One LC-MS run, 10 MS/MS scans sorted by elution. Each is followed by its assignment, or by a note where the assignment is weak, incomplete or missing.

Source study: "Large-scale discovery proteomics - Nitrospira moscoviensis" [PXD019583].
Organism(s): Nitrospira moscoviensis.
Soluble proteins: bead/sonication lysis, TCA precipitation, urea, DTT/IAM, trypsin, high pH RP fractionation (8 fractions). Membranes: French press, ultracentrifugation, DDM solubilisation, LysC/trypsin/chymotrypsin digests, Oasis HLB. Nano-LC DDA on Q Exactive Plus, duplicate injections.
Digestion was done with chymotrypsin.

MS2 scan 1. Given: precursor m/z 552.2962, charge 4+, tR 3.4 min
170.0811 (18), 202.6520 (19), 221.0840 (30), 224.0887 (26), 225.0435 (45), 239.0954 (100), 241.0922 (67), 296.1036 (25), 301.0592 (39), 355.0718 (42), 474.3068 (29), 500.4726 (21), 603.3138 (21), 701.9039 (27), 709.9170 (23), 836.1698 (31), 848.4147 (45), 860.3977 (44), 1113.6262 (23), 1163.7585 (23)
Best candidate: none found

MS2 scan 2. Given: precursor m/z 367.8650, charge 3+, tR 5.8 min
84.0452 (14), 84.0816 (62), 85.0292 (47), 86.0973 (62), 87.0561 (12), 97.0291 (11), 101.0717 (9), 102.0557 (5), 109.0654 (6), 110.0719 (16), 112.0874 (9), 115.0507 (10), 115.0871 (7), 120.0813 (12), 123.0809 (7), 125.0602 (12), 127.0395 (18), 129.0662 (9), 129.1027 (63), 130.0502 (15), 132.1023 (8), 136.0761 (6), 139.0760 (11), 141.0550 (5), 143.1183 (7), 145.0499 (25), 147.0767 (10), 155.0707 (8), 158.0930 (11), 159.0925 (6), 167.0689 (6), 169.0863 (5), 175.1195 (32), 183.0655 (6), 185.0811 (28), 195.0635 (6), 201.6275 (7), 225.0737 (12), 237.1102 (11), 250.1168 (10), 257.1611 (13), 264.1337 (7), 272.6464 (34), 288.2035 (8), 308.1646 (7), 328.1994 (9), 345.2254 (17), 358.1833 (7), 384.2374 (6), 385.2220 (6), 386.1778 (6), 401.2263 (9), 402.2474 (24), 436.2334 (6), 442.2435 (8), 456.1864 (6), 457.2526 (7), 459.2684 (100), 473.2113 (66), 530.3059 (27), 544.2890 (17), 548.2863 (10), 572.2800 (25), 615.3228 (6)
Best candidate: KAAGM[Oxidation]PGAGGRL (high, 85%); alternatively something else (very low, 15%)
Chemical formula: C45H80N16O14S
Residues the ladder does not order: K1-G4, M5-P6, G7-A8
Peak labels: 84.0816 is K-NH3 immonium, 86.0973 is L/I immonium, 530.3059 is y6, 402.2474 is y4, 345.2254 is y3, 112.0874 is R-NH3 immonium, 328.1994 is b4, 288.2035 is y2, 132.1023 is y1, 201.6275 is y4^2, 384.2374 is y4-H2O, 385.2220 is y4-NH3
Probable co-eluting peptide: SNRDVAGGGLR [z=3] - 175.1195 is y1, 358.1833 is b3, 459.2684 is y5, 473.2113 is b4, 572.2800 is b5

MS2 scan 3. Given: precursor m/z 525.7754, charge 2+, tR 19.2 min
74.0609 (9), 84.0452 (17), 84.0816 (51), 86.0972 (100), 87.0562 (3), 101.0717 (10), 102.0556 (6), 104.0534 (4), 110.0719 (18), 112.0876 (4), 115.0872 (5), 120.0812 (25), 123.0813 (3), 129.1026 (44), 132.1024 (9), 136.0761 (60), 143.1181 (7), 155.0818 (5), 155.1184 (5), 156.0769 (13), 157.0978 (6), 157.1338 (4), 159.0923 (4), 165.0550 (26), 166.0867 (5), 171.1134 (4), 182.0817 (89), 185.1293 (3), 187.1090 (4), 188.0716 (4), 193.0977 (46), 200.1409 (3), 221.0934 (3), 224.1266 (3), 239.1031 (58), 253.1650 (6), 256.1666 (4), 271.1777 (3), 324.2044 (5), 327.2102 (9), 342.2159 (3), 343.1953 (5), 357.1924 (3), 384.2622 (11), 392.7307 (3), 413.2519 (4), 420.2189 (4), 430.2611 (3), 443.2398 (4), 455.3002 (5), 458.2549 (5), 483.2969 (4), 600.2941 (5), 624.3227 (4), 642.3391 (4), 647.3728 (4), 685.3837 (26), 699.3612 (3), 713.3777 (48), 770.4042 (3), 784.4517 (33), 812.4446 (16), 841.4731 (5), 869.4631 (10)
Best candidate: LGRMPSAVGY (very high, 98%)
Chemical formula: C46H75N13O13S
Residues the ladder does not order: L1-G2, P5-S6
Peak labels: 86.0972 is L/I immonium, 182.0817 is y1, 136.0761 is Y immonium, 239.1031 is y2, 713.3777 is b7, 129.1026 is int(VG-CO), 784.4517 is a8, 685.3837 is a7, 812.4446 is b8, 869.4631 is b9, 327.2102 is b3, 143.1181 is a2, 157.0978 is int(VG), 841.4731 is a9, 458.2549 is b4, 171.1134 is b2, 104.0534 is M immonium, 624.3227 is b6-H2O, 642.3391 is b6, 112.0876 is R-NH3 immonium, 221.0934 is y2-H2O, 357.1924 is b7^2, 430.2611 is a4

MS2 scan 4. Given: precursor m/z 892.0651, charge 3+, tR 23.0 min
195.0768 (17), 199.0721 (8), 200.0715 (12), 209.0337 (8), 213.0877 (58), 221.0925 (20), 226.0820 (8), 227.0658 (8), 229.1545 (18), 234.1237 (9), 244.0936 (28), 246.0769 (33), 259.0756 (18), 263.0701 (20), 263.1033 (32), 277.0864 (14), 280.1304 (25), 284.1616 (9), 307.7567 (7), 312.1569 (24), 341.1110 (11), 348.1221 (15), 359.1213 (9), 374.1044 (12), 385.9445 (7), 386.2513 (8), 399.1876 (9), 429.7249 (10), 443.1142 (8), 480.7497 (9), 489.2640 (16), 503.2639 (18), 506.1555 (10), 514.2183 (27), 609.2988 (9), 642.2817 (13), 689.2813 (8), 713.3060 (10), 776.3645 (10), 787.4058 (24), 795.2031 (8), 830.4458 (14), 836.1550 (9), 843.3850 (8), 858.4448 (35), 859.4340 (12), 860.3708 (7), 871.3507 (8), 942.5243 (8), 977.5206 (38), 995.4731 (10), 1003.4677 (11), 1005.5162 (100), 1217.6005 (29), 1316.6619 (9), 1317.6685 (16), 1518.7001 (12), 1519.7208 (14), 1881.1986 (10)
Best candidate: TKRSGQEAFPDVSDQASAEM[Oxidation]DQNF (high, 90%)
Chemical formula: C110H168N32O44S
Residues the ladder does not order: T1-R3, S4-E7, P10-D11, S13-D14, Q15-Q22, N23-F24
Peak labels: 1005.5162 is b9, 977.5206 is a9, 858.4448 is b8, 263.1033 is y2-NH3, 1217.6005 is b11, 514.2183 is int(PDVSD), 280.1304 is y2, 312.1569 is int(PDV), 787.4058 is b7, 503.2639 is b9^2, 348.1221 is int(AEM[Oxidation]), 830.4458 is a8, 1518.7001 is b14, 429.7249 is b8^2, 1316.6619 is b12, 609.2988 is b11^2, 399.1876 is int(PDVS), 386.2513 is b3

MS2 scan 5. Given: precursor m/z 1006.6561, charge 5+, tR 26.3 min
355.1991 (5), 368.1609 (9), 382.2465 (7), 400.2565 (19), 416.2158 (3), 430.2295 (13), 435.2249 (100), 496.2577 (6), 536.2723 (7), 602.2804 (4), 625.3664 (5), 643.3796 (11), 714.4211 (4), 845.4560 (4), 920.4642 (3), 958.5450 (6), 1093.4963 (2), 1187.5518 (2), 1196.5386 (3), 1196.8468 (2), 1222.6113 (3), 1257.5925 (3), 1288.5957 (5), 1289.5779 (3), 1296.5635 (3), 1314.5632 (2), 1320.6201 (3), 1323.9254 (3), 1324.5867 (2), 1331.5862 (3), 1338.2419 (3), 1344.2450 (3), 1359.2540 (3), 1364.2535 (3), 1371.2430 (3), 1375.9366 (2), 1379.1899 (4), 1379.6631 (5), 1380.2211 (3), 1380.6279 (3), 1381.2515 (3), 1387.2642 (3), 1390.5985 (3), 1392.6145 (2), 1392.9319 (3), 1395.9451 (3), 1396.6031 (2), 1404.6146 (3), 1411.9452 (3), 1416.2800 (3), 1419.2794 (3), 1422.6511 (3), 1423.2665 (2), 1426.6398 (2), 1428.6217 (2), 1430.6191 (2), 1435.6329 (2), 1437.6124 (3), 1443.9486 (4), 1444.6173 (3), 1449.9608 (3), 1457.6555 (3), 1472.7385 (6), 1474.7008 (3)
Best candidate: unknown

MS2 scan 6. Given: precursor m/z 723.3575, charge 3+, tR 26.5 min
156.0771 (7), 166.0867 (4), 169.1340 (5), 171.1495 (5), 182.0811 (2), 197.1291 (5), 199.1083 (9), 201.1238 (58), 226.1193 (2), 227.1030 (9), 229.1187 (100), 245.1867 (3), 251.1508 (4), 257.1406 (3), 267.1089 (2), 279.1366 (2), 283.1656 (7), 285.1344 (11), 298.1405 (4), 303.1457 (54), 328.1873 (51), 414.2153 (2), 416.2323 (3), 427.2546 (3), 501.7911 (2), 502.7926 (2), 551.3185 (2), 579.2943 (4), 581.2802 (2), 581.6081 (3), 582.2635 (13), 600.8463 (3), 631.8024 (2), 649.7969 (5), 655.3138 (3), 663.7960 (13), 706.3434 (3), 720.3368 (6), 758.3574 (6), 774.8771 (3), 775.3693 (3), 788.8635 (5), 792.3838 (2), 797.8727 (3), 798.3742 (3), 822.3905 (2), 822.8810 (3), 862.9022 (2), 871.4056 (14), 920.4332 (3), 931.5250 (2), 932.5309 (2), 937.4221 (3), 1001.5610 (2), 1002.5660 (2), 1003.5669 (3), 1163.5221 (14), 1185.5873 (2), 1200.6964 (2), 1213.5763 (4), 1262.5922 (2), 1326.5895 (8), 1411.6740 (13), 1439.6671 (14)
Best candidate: DLVVPEAGGSRHQAGDYIHF (very high, 99%)
Chemical formula: C96H142N28O30
Residues the ladder does not order: D1-L2, A7-D16
Peak labels: 229.1187 is b2, 201.1238 is a2, 303.1457 is y2, 328.1873 is b3, 871.4056 is y16^2, 285.1344 is y2-H2O, 227.1030 is int(PE), 199.1083 is int(PE-CO), 758.3574 is y14^2, 169.1340 is int(VP-CO), 197.1291 is int(VP), 166.0867 is y1, 251.1508 is int(IH), 298.1405 is int(PEA), 579.2943 is y4, 822.8810 is y15^2, 416.2323 is y3, 427.2546 is b4, 414.2153 is int(YIH), 862.9022 is y16-NH3^2

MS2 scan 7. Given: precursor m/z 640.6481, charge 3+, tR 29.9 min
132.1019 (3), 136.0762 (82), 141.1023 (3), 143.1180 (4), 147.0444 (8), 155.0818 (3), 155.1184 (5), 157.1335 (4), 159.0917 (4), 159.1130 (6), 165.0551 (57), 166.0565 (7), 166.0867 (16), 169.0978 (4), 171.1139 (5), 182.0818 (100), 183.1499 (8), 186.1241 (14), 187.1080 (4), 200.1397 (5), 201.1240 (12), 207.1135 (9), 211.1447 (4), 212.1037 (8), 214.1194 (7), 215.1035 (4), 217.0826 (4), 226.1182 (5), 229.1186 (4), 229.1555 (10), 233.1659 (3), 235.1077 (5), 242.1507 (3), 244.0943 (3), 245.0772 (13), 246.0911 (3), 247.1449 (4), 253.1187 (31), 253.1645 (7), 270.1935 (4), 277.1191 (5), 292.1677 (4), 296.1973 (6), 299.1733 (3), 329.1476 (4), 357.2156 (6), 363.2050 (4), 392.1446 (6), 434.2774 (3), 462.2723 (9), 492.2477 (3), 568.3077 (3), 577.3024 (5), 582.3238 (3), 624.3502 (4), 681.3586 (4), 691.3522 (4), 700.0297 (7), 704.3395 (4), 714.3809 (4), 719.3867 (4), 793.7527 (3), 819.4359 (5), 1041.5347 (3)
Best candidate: KYAVDNKMNVDEFLAY (very high, 99%)
Chemical formula: C87H130N20O27S
Residues the ladder does not order: K1-Y2, M8-E12, F13-L14
Peak labels: 182.0818 is y1, 136.0762 is Y immonium, 253.1187 is y2, 186.1241 is int(NV-CO), 245.0772 is int(DE), 462.2723 is b4, 214.1194 is int(NV), 392.1446 is int(DEF), 577.3024 is b5, 235.1077 is y2-H2O, 277.1191 is int(EF), 171.1139 is int(AV), 819.4359 is b7, 363.2050 is b3, 691.3522 is b6, 292.1677 is b2, 217.0826 is int(DE-CO), 704.3395 is b12^2, 187.1080 is int(VD-CO), 143.1180 is int(AV-CO), 329.1476 is int(VDN), 215.1035 is int(VD), 246.0911 is int(MN), 434.2774 is a4

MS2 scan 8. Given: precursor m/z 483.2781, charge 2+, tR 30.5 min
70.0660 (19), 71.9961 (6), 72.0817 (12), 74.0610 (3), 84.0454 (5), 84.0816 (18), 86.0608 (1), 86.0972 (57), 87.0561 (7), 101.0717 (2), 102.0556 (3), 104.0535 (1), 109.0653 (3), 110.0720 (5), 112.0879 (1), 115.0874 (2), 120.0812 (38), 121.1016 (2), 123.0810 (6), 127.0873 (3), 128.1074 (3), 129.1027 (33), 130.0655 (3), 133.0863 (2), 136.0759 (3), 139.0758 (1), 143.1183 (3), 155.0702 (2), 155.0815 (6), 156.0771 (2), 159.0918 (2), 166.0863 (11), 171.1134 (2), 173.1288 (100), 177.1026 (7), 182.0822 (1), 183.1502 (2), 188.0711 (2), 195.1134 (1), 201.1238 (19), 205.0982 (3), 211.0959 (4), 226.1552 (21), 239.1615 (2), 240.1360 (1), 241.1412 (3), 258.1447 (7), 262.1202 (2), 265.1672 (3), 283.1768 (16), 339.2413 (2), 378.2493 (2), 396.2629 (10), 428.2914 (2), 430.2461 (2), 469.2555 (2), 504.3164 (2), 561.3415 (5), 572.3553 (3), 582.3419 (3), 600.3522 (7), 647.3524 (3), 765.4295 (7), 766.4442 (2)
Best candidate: SLGFGPKLF (moderate, 70%); alternatively something else (very low, 30%)
Peak labels: 173.1288 is a2, 86.0972 is L/I immonium, 120.0812 is F immonium, 226.1552 is int(PK), 201.1238 is b2, 70.0660 is P immonium, 84.0816 is K-NH3 immonium, 283.1768 is int(GPK), 166.0863 is y1, 396.2629 is int(GPKL), 177.1026 is int(GF-CO), 765.4295 is y7, 258.1447 is b3, 155.0815 is int(GP), 561.3415 is y5, 127.0873 is int(GP-CO), 205.0982 is int(GF), 143.1183 is int(LG-CO), 504.3164 is y4, 171.1134 is int(LG), 262.1202 is int(GFG), 339.2413 is int(PKL), 430.2461 is int(FGPK), 240.1360 is b3-H2O

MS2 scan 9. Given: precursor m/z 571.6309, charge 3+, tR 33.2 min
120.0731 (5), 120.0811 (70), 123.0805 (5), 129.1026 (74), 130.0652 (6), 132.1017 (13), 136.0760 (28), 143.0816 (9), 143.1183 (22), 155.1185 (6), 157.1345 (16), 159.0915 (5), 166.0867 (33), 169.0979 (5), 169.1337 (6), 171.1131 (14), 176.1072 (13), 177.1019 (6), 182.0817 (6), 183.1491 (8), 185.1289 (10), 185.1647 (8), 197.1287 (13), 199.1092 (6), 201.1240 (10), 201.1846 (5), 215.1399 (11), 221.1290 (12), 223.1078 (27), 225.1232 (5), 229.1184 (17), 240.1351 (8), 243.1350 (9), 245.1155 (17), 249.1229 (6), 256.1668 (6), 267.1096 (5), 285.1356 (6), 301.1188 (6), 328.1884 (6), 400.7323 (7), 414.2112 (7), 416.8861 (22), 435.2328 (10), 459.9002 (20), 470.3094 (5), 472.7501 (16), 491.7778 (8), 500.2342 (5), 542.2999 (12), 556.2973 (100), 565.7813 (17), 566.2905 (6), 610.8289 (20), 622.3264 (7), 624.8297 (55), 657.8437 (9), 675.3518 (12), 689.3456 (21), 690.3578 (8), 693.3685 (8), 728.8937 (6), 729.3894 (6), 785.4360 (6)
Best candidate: RAGEIARDIEHELGF (very high, 99%)
Chemical formula: C74H117N23O24
Residues the ladder does not order: R1-E4, I5-D8
Peak labels: 556.2973 is b10^2, 120.0811 is F immonium, 624.8297 is b11^2, 166.0867 is y1, 223.1078 is y2, 689.3456 is b12^2, 435.2328 is b8^2, 491.7778 is b9^2, 414.2112 is b4

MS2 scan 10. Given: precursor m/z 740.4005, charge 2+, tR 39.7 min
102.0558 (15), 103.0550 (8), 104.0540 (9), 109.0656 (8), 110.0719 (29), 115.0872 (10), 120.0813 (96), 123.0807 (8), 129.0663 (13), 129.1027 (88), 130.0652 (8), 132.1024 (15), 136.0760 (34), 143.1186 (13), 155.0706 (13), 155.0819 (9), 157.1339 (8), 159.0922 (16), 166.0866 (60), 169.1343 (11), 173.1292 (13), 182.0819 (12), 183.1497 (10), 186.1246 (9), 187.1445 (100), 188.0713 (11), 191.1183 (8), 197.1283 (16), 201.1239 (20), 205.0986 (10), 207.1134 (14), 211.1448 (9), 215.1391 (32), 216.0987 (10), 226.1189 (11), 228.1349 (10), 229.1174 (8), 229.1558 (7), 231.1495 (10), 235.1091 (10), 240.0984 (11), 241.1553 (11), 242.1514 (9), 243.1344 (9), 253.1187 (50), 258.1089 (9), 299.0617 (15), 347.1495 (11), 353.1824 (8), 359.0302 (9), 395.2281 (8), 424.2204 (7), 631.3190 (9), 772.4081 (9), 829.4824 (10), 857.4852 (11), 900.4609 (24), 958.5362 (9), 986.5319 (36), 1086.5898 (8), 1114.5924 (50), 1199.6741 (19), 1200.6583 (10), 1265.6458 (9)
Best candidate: TIMERLLEQISF (very high, 98%)
Chemical formula: C66H110N16O20S
Residues the ladder does not order: T1-I2, M3-R5
Peak labels: 187.1445 is a2, 120.0813 is F immonium, 166.0866 is y1, 253.1187 is y2, 1114.5924 is b9, 986.5319 is b8, 215.1391 is b2, 201.1239 is int(IS), 197.1283 is b2-H2O, 102.0558 is E immonium, 173.1292 is int(IS-CO), 857.4852 is b7, 240.0984 is int(EQ-H2O), 235.1091 is y2-H2O, 631.3190 is b5, 1265.6458 is y10, 258.1089 is int(EQ), 958.5362 is a8, 104.0540 is M immonium, 242.1514 is int(QI), 243.1344 is int(LE), 1086.5898 is a9